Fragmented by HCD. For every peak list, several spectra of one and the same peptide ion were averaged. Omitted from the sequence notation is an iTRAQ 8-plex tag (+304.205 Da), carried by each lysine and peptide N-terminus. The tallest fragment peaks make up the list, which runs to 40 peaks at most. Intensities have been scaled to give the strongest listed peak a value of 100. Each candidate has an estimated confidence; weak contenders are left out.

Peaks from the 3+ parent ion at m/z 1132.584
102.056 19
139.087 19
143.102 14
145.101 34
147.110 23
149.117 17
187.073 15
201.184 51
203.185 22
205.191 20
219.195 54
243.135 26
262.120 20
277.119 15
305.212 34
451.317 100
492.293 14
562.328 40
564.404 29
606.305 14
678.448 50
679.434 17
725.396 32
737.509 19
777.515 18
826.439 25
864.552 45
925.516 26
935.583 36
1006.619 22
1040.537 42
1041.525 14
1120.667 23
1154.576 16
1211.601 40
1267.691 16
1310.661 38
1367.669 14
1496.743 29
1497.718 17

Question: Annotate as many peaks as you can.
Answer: 102.056: imm. E | 187.073: int GE | 243.135: int EL | 262.120: int NF | 277.119: int EF | 305.212: whole tag | 451.317: y1 | 562.328: b2 | 564.404: y2 | 678.448: y3 | 725.396: b3 | 777.515: y4 | 826.439: b4 | 864.552: y5 | 925.516: b5 | 935.583: y6 | 1006.619: y7 | 1040.537: b6 | 1041.525: b6 isotope | 1120.667: y8 | 1154.576: b8 | 1211.601: b9 | 1310.661: b10 | 1367.669: b11 | 1496.743: b12

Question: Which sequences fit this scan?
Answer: WAYTVDGGGVGELEFENFNAASVNIK (99%)

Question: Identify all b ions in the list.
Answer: b2, b3, b4, b5, b6, b8, b9, b10, b11 and b12.

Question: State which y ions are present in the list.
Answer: y1, y2, y3, y4, y5, y6, y7 and y8.